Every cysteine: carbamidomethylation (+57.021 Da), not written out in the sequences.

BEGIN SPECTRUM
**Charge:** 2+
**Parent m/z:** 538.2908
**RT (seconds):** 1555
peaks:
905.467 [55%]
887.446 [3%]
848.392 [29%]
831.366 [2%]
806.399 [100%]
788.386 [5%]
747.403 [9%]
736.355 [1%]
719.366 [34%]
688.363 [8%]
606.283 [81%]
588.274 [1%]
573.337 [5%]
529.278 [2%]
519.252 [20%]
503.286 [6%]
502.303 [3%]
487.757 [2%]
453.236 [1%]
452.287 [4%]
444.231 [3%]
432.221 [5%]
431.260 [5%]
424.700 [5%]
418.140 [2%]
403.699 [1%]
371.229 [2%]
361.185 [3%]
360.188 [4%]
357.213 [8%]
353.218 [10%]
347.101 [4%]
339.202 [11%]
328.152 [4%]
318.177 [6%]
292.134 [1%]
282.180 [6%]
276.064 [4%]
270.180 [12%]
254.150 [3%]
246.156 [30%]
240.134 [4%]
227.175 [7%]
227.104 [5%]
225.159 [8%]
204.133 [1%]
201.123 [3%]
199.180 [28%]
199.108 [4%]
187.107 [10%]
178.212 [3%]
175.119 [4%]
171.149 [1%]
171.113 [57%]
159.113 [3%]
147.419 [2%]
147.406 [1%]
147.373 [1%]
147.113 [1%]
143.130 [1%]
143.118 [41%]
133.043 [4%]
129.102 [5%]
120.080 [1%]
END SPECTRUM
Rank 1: AVVSLSSADAR
Probability correct: 0.99
Modified residues: none
Calculated mass: 1074.5669 Da
Assigned peaks:
- 175.119: y1 +R
- 246.156: y2 +A
- 361.185: y3 +D
- 432.221: y4 +A
- 519.252: y5 +S
- 606.283: y6 +S
- 719.366: y7 +L
- 360.188: y7++
- 806.399: y8 +S
- 403.699: y8++
- 905.467: y9 +V
- 453.236: y9++
- 171.113: b2 +AV
- 270.180: b3 +V
- 357.213: b4 +S
- 588.274: y6-H2O
- 788.386: y8-H2O
- 444.231: y9-H2O++
- 339.202: b4-H2O
- 452.287: b5-H2O
- 143.118: a2
- 159.113: int. VS-CO
- 187.107: int. VS
- 201.123: int. SL

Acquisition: Sample details: run type: standard; material: synthetic tryptic peptide pool. Spectra were acquired by HCD fragmentation; the instrument was Orbitrap Fusion ETD. These are synthetic peptides, not a digest.